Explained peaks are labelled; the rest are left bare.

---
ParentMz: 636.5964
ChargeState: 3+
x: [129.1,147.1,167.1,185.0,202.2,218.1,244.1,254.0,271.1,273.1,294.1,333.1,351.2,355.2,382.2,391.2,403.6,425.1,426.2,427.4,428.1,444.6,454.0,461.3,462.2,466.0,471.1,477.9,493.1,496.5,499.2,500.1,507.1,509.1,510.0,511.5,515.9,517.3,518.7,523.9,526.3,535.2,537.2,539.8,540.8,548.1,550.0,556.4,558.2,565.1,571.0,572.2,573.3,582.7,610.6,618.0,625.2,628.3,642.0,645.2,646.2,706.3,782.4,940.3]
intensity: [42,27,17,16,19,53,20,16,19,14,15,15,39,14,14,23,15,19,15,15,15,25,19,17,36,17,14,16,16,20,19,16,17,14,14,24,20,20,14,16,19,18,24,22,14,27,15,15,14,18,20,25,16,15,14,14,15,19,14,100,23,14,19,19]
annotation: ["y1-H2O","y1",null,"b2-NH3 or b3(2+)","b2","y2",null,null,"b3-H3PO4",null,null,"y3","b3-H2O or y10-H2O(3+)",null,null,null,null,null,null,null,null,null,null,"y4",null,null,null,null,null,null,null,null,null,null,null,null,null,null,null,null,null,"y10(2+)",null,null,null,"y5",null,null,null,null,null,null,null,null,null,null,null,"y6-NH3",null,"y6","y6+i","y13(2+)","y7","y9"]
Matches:
* SNS[Phospho]QENVEASHPSQDAK 65%
* S[Phospho]NSQENVEASHPSQDAK 20%
* SNSQENVEAS[Phospho]HPSQDAK 15%
The fragments leave the site open.
From protein: Amyloid-beta A4 precursor protein-binding family A member 1 (Apba1, O35430)
Location: 568-584
Species: Rattus norvegicus
Precursor neutral mass: 1906.767 Da

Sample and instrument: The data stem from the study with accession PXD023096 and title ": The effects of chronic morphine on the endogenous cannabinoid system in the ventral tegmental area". Species: Rattus norvegicus. Tandem mass spectra were obtained on Orbitrap Fusion Lumos. Fragment m/z values are accurate only to about 0.5.